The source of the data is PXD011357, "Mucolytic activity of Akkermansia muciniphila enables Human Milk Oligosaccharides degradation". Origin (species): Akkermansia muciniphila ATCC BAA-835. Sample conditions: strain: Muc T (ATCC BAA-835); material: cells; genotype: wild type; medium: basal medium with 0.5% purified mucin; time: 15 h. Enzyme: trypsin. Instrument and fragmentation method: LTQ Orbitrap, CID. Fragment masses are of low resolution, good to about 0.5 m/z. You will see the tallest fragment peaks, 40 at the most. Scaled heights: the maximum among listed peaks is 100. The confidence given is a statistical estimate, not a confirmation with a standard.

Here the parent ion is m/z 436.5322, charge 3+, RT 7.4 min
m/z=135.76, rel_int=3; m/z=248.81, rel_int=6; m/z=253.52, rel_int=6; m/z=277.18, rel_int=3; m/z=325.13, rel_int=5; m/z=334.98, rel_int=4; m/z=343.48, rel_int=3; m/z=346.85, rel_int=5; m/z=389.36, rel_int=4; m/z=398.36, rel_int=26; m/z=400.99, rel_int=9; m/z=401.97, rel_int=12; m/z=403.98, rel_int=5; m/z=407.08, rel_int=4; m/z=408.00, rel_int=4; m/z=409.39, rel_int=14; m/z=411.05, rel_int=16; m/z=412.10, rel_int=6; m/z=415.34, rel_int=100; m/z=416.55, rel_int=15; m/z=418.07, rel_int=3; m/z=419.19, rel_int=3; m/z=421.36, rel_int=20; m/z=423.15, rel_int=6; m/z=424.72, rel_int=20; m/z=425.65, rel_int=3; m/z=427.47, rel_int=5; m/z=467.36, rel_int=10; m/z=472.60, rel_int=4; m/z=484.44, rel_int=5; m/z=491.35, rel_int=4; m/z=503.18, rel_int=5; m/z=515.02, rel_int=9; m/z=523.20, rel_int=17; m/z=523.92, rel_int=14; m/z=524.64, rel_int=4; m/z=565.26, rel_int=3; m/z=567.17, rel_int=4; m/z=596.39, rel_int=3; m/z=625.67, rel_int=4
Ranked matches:
  DM(ox)SRPTHYER - 0.98
Modifications: oxidation on M2; Calculated monoisotopic mass: 1306.5724 Da; Mass error: +1.8 ppm; Cleavages seen: 4 of 9; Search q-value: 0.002; From protein: beta-galactosidase (Amuc_0824, B2UQC2); Location: 545-554; Organism: Akkermansia muciniphila; Observed mass: 1306.575 Da; Order not shown by the fragments: S3-R4, P5-H7, Y8-R10
Explained peaks:
m/z=135.76, rel_int=3, assignment=unassigned; m/z=248.81, rel_int=6, assignment=unassigned; m/z=253.52, rel_int=6, assignment=unassigned; m/z=277.18, rel_int=3, assignment=unassigned; m/z=325.13, rel_int=5, assignment=unassigned; m/z=334.98, rel_int=4, assignment=unassigned; m/z=343.48, rel_int=3, assignment=unassigned; m/z=346.85, rel_int=5, assignment=unassigned; m/z=389.36, rel_int=4, assignment=unassigned; m/z=398.36, rel_int=26, assignment=y9+++; m/z=400.99, rel_int=9, assignment=unassigned; m/z=401.97, rel_int=12, assignment=y6++; m/z=403.98, rel_int=5, assignment=unassigned; m/z=407.08, rel_int=4, assignment=unassigned; m/z=408.00, rel_int=4, assignment=unassigned; m/z=409.39, rel_int=14, assignment=unassigned; m/z=411.05, rel_int=16, assignment=unassigned; m/z=412.10, rel_int=6, assignment=unassigned; m/z=415.34, rel_int=100, assignment=unassigned; m/z=416.55, rel_int=15, assignment=unassigned; m/z=418.07, rel_int=3, assignment=unassigned; m/z=419.19, rel_int=3, assignment=unassigned; m/z=421.36, rel_int=20, assignment=b7++; m/z=423.15, rel_int=6, assignment=unassigned; m/z=424.72, rel_int=20, assignment=unassigned; m/z=425.65, rel_int=3, assignment=unassigned; m/z=427.47, rel_int=5, assignment=unassigned; m/z=467.36, rel_int=10, assignment=y3; m/z=472.60, rel_int=4, assignment=unassigned; m/z=484.44, rel_int=5, assignment=unassigned; m/z=491.35, rel_int=4, assignment=unassigned; m/z=503.18, rel_int=5, assignment=unassigned; m/z=515.02, rel_int=9, assignment=unassigned; m/z=523.20, rel_int=17, assignment=y8++; m/z=523.92, rel_int=14, assignment=unassigned; m/z=524.64, rel_int=4, assignment=unassigned; m/z=565.26, rel_int=3, assignment=unassigned; m/z=567.17, rel_int=4, assignment=unassigned; m/z=596.39, rel_int=3, assignment=unassigned; m/z=625.67, rel_int=4, assignment=unassigned